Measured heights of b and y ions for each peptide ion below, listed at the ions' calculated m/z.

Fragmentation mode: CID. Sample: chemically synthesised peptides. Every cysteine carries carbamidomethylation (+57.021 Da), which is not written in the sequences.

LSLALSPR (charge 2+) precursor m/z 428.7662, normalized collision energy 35
175.119	190	y1
201.123	420	b2
272.172	220	y2
314.207	140	b3
328.708	470	y6^2+
359.204	999	y3
372.224	190	y7^2+
385.245	659	b4
472.288	899	y4
498.329	470	b5
543.325	859	y5
585.361	809	b6
656.409	719	y6
682.413	30	b7
743.441	140	y7

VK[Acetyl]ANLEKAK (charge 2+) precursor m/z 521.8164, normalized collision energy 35
218.150	60	y2
228.134	20	b4^2+
270.181	300	b2
294.689	20	y5^2+
341.218	100	b3
346.245	90	y3
387.229	30	y7^2+
413.245	20	b7^2+
448.764	50	b8^2+
455.261	40	b4
472.282	420	y8^2+
475.287	80	y4
568.345	60	b5
588.372	60	y5
697.388	70	b6
702.414	210	y6
773.452	999	y7
825.483	30	b7
896.520	160	b8
943.557	30	y8

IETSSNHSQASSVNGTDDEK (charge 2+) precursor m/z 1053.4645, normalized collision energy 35
391.182	380	y3
506.209	206	y4
528.241	32	b10^2+
607.257	127	y5
615.273	95	b12^2+
625.778	111	y12^2+
632.289	206	b6
664.278	729	y6
669.294	32	y13^2+
721.829	16	b14^2+
737.824	79	y14^2+
769.348	619	b7
778.321	999	y7
794.845	32	y15^2+
800.864	48	b16^2+
838.361	222	y16^2+
856.380	333	b8
858.377	48	b17^2+
877.390	476	y8
881.877	380	y17^2+
915.890	222	b18^2+
932.401	983	y18^2+
964.422	809	y9
980.412	159	b19^2+
984.438	571	b9
996.922	95	y19^2+
1122.491	840	y11
1142.507	412	b11
1229.539	143	b12
1250.550	301	y12
1328.608	460	b13
1337.582	777	y13
1442.651	507	b14
1474.641	412	y14
1499.672	143	b15
1588.683	159	y15
1600.720	143	b16
1675.715	63	y16
1715.747	222	b17
1762.747	32	y17
1830.774	682	b18
1959.816	32	b19

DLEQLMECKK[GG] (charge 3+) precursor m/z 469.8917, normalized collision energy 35
229.118	190	b2
261.156	20	y1
275.144	20	y3^2+
339.666	50	y4^2+
358.161	40	b3
389.251	20	y2
405.186	180	y5^2+
461.728	130	y6^2+
486.219	30	b4
525.757	170	y7^2+
549.281	70	y3
574.260	30	b9^2+
590.278	999	y8^2+
599.304	60	b5
646.820	70	y9^2+
678.324	90	y4
730.344	20	b6
809.364	20	y5
922.448	10	y6